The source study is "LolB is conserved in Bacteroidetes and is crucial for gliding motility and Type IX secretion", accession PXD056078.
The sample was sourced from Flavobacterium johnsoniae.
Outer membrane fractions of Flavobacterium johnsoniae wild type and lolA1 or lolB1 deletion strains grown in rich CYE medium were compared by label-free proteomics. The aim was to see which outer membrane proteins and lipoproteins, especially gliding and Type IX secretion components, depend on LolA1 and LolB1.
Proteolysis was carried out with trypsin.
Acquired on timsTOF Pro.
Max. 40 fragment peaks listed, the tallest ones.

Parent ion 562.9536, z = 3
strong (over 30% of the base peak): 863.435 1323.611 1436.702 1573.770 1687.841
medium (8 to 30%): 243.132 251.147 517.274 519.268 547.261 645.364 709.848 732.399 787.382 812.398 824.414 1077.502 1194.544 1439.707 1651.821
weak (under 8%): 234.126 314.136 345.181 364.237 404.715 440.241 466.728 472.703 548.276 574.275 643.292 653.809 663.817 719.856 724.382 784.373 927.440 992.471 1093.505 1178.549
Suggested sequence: LHIETTEMSKDNIR (confident, 99%)
Molecular formula: C70H119N21O25S
Calculated monoisotopic mass: 1685.8407 Da
Share of listed intensity explained: 59%
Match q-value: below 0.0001
Protein's organism: Flavobacterium johnsoniae
Measured neutral mass: 1685.839 Da
Residues the ladder does not order: E4-T5, D11-R14
What each peak is:
ion	m/z
internal-IE	243.132
b2	251.147
b3	364.237
y4	517.274
y9(2+)	547.261
y5	645.364
y11-17(2+)	653.809
y12-18(2+)	709.848
y6	732.399
y13(2+)	787.382
b7	824.414
y7	863.435
y8	992.471
y11	1323.611
y12	1436.702
y13	1573.770